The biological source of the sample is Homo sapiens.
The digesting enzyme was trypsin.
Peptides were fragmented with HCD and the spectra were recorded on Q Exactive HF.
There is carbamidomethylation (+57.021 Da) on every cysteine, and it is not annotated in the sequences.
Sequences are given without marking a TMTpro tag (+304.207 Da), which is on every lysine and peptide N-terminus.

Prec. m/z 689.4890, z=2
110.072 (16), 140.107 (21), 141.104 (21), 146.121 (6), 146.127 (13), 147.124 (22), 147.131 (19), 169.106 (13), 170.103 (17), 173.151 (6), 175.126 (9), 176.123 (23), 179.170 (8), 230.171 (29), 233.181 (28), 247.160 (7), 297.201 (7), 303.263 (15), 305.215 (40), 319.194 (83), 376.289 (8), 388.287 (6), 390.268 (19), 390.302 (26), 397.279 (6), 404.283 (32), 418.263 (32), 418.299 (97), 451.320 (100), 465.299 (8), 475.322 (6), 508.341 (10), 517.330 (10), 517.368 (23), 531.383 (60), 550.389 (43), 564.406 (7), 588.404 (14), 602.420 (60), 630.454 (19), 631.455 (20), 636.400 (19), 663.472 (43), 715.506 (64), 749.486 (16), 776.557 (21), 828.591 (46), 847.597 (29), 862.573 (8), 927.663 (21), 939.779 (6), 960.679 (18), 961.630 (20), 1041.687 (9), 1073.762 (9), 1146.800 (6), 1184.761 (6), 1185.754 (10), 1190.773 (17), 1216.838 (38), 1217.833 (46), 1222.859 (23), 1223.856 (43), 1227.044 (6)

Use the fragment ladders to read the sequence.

The uncharged mass of the precursor at m/z 689.4890 (2+) is 1376.963 Da.

y series read C-terminus first; origin at water plus a proton (19.018):
y1 451.320: +432.302 = K(+304.21)
y2 550.389: +99.069 = V
y3 663.472: +113.083 = L/I
y4 776.557: +113.085 = L/I
y5 847.597: +71.040 = A
y6 960.679: +113.082 = L/I
MH+ - last y ion: 417.29 = L/I with the terminal +304.21

Beginning at a proton (1.007), read the b ions from the N-terminus:
b1 418.299: +417.292 = L/I with the terminal +304.21
b2 531.383: +113.084 = L/I
b3 602.420: +71.037 = A
b4 715.506: +113.086 = L/I
b5 828.591: +113.085 = L/I
b6 927.663: +99.072 = V
From the last b ion to the whole peptide (MH+, less water): 432.30 = K(+304.21)

The matched peptide is LIALLVK, calculated mass 1376.962 Da. The steps do not tell L from I, so the letters chosen there are not shown by the ladders.

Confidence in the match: 98%
Peak identities: y1 at 451.320; b1 at 418.299; b4 at 715.506; b3 at 602.420; b2 at 531.383; b5 at 828.591; y2 at 550.389; y3 at 663.472; cleaved tag at 305.215; y5 at 847.597; a1 at 390.302; b6 at 927.663; y4 at 776.557; y6 at 960.679; int. ALLV at 397.279